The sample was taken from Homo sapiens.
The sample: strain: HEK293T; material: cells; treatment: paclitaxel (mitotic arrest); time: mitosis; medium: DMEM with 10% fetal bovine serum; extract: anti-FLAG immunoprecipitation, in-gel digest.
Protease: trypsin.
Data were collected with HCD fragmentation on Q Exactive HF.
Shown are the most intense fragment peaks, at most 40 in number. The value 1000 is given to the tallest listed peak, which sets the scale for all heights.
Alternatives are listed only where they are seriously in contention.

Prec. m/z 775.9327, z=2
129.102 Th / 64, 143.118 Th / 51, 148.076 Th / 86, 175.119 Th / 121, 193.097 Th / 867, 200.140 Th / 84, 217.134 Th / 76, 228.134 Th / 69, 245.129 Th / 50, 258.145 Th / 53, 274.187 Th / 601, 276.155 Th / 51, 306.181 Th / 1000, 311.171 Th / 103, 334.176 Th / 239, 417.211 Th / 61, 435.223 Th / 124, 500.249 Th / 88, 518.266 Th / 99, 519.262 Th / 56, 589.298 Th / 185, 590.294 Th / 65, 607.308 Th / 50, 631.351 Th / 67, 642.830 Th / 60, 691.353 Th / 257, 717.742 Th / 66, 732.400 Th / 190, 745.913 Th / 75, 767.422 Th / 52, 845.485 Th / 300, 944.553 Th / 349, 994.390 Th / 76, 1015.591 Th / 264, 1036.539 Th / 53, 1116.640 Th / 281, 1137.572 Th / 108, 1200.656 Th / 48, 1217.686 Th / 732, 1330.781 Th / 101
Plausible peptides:
#1 [Carbamidomethyl]-YLTTAVITNKDVR (85%)
#2 something unlisted (15%)
Mods: carbamidomethylation on the N-terminus; Calculated monoisotopic mass: 1549.8464 Da; Precursor mass error: +2.9 ppm
Explained peaks: y1 175.119 | y2 274.187 | y5 631.351 | y6 732.400 | y7 845.485 | y8 944.553 | y9 1015.591 | y10 1116.640 | y11 1217.686 | y12 1330.781 | b2 334.176 | b3 435.223 | b5 607.308 | y11-NH3 1200.656 | b3-H2O 417.211 | b4-H2O 518.266 | b5-H2O 589.298 | a1 193.097 | a2 306.181 | precursor-NH3^2 767.422